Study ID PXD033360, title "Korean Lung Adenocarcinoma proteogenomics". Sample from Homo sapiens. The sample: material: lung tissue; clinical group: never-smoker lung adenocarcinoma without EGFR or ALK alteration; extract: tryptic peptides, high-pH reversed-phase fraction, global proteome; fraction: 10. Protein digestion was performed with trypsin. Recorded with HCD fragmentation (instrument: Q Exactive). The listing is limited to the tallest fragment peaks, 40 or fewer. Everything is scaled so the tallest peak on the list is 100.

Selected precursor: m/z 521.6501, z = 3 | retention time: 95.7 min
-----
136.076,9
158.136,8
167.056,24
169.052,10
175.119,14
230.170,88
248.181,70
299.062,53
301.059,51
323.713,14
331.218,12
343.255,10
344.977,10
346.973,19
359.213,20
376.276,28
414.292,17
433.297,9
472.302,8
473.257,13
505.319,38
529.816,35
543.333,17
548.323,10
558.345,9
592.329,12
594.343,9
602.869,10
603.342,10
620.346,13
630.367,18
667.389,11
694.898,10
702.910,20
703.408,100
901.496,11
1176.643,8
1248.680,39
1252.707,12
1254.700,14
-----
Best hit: [+229.1629]-ENIK[+229.1629]DEK[+229.1629]
Confidence: high, 99%
Modifications: a TMT 6/10/11-plex tag on the N-terminus, a TMT 6/10/11-plex tag on K4 and a TMT 6/10/11-plex tag on K7
Elemental formula: C60[13C]12H122N13[15N]3O21
Calculated monoisotopic mass: 1561.9284 Da
Matched intensity: 32%
Protein's organism: Homo sapiens
Stretches of unproven order: I3-K4
Fragment matches:
y1: 376.28
y2: 505.32
y3: 620.35
y6^2: 602.87
b1: 359.21
b2: 473.26
b4^2: 472.30
b5^2: 529.82
b6^2: 594.34
a1: 331.22
a3: 558.35
tag ion: 230.17